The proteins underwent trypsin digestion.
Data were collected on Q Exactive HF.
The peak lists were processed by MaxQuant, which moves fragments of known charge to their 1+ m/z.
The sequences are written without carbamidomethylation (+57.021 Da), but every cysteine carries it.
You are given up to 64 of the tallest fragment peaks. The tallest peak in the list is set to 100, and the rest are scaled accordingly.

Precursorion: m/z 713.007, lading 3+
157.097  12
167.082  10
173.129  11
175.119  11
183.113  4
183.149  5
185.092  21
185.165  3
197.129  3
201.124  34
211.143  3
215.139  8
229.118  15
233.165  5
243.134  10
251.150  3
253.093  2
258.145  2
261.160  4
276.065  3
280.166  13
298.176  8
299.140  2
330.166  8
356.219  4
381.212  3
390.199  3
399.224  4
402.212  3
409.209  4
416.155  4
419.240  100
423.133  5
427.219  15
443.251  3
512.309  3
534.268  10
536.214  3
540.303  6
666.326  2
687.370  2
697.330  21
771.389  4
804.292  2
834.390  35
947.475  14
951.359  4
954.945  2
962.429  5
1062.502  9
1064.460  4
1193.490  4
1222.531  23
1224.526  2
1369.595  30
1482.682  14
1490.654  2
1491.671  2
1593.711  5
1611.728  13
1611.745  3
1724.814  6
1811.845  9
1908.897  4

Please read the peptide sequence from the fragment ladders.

The neutral mass of the precursor (m/z 713.007, 3+) is 2135.999 Da.

Beginning at water plus a proton (19.018), read the y ions from the C-terminus:
y1 175.119: +156.101 = R
y3 419.240: +244.121 = a gap that fits F + P, or L/I + M (order open)
y4 534.268: +115.028 = D
y5 697.330: +163.062 = Y
y6 834.390: +137.060 = H
y7 947.475: +113.085 = L/I
y8 1062.502: +115.027 = D
y9 1222.531: +160.029 = C(+57.02)
y10 1369.595: +147.064 = F
y11 1482.682: +113.087 = L/I
y12 1611.728: +129.046 = E
y13 1724.814: +113.086 = L/I
y14 1811.845: +87.031 = S
y15 1908.897: +97.052 = P
Gap between the last y ion and the whole peptide (MH+): 228.11 = a gap that fits D + L/I, or E + V, or M + P (order open)

Putting the steps together: (228.11 Da)PSLELFCDLHYD(244.121 Da)R. This is not a full sequence. Mass does not tell L from I, so L stands for either.

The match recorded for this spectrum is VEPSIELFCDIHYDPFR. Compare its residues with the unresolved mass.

228.11 Da is VE, whose residues add up to 228.111.
244.121 Da is PF, whose residues add up to 244.121.
Calculated mass 2135.999 Da; observed 2135.999 Da.

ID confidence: 0.99
Labelled peaks: 419.240 = y3; 834.390 = y6; 201.124 = a2; 1369.595 = y10; 1222.531 = y9; 185.092 = int PS; 697.330 = y5; 229.118 = b2; 427.219 = int EPSI; 1482.682 = y11; 947.475 = y7; 1611.728 = y12; 157.097 = int PS-CO; 175.119 = y1; 534.268 = y4; 243.134 = int IE; 167.082 = int PS-H2O; 1062.502 = y8; 1811.845 = y14; 330.166 = int SIE; 298.176 = a3; 215.139 = int IE-CO; 1724.814 = y13; 540.303 = int PSIEL; 1593.711 = y12-H2O; 423.133 = int FCD; 233.165 = int LF-CO; 1908.897 = y15; 416.155 = int HYD; 261.160 = int LF; 356.219 = int IEL; 443.251 = int SIEL; 402.212 = y3-NH3; 536.214 = int LFCD; 276.065 = int CD; 251.150 = int IH; 687.370 = int PSIELF; 954.945 = y15++